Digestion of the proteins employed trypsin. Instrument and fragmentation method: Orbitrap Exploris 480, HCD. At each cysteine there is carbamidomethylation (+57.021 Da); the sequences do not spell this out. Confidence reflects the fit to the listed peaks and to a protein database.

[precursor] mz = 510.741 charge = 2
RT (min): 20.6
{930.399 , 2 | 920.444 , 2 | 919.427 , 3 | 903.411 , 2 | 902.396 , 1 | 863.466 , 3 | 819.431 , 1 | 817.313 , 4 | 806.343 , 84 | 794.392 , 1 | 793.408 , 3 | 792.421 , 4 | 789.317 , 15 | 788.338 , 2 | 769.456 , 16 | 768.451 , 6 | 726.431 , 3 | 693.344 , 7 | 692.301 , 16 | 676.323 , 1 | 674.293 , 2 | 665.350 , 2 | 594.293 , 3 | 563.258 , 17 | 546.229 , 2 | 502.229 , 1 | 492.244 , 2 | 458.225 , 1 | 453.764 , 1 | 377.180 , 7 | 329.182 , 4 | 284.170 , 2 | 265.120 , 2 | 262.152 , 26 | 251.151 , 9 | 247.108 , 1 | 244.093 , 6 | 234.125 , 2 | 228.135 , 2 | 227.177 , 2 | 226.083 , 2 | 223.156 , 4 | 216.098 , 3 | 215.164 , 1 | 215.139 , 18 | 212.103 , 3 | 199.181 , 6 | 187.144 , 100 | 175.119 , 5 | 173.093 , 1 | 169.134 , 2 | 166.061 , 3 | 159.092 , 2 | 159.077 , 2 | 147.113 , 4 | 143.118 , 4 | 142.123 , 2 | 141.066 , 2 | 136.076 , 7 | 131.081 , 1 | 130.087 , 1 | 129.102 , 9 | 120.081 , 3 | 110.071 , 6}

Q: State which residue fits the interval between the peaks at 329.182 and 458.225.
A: Difference 129.043, in line with glutamate (E) (residue mass 129.043).

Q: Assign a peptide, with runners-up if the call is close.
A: TLNEWDSR
Estimated probability: 99%

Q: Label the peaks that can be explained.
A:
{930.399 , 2 [none] | 920.444 , 2 [none] | 919.427 , 3 [y_7] | 903.411 , 2 [none] | 902.396 , 1 [y_7-NH3] | 863.466 , 3 [none] | 819.431 , 1 [none] | 817.313 , 4 [none] | 806.343 , 84 [y_6] | 794.392 , 1 [none] | 793.408 , 3 [none] | 792.421 , 4 [none] | 789.317 , 15 [y_6-NH3] | 788.338 , 2 [y_6-H2O] | 769.456 , 16 [none] | 768.451 , 6 [none] | 726.431 , 3 [none] | 693.344 , 7 [none] | 692.301 , 16 [y_5] | 676.323 , 1 [none] | 674.293 , 2 [y_5-H2O] | 665.350 , 2 [none] | 594.293 , 3 [none] | 563.258 , 17 [y_4] | 546.229 , 2 [y_4-NH3] | 502.229 , 1 [precursor-NH3²⁺] | 492.244 , 2 [none] | 458.225 , 1 [b_4] | 453.764 , 1 [none] | 377.180 , 7 [y_3] | 329.182 , 4 [b_3] | 284.170 , 2 [none] | 265.120 , 2 [none] | 262.152 , 26 [y_2] | 251.151 , 9 [none] | 247.108 , 1 [none] | 244.093 , 6 [internal NE] | 234.125 , 2 [none] | 228.135 , 2 [internal LN] | 227.177 , 2 [none] | 226.083 , 2 [internal NE-H2O] | 223.156 , 4 [none] | 216.098 , 3 [internal NE-CO] | 215.164 , 1 [none] | 215.139 , 18 [b_2] | 212.103 , 3 [none] | 199.181 , 6 [none] | 187.144 , 100 [a_2] | 175.119 , 5 [y_1] | 173.093 , 1 [none] | 169.134 , 2 [none] | 166.061 , 3 [none] | 159.092 , 2 [Imm-W] | 159.077 , 2 [none] | 147.113 , 4 [none] | 143.118 , 4 [none] | 142.123 , 2 [none] | 141.066 , 2 [none] | 136.076 , 7 [none] | 131.081 , 1 [none] | 130.087 , 1 [none] | 129.102 , 9 [none] | 120.081 , 3 [none] | 110.071 , 6 [none]}

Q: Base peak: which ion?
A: Assignment for m/z 187.144: a_2, i.e. the first 2 residues (TL), charge 1+, minus CO.

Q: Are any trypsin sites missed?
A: No.

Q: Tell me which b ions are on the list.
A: b2, b3 and b4.